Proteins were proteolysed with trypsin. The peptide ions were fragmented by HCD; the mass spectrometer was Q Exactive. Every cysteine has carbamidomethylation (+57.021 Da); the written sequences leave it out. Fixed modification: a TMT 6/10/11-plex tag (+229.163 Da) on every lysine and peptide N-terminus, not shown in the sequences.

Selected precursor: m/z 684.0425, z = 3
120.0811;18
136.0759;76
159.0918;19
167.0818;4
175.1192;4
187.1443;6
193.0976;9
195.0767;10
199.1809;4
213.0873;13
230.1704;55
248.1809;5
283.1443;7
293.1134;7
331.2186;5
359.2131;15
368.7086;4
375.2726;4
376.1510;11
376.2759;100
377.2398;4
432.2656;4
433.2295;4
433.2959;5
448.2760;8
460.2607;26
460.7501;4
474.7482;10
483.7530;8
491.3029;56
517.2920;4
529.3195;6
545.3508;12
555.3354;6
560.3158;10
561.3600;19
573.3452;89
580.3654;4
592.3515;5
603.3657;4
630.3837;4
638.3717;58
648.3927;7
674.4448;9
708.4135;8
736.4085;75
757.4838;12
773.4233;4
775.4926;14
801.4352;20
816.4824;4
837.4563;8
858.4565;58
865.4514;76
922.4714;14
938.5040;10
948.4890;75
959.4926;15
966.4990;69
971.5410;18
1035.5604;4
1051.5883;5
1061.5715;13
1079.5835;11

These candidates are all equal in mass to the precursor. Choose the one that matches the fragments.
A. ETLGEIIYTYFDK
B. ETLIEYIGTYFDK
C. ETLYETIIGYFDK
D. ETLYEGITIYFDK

Answer: C
Matched b and y ion counts: 7 for A, 8 for B, 13 for C and 11 for D.

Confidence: confident, 99%
Peak labels:
y1 376.28
y2 491.30
y3 638.37
y4 801.44
y5 858.46
y6 971.54
b1 359.21
b2 460.26
b3 573.35
b4 736.41
b5 865.45
b6 966.50
b7 1079.58
y12-H2O^2 837.46
b3-H2O 555.34
b6-H2O 948.49
b7-H2O 1061.57
a1 331.22
a2 432.27
a3 545.35
a4 708.41
a6 938.50
a7 1051.59
int. YE 293.11
imm. F 120.08
imm. Y 136.08
whole tag 230.17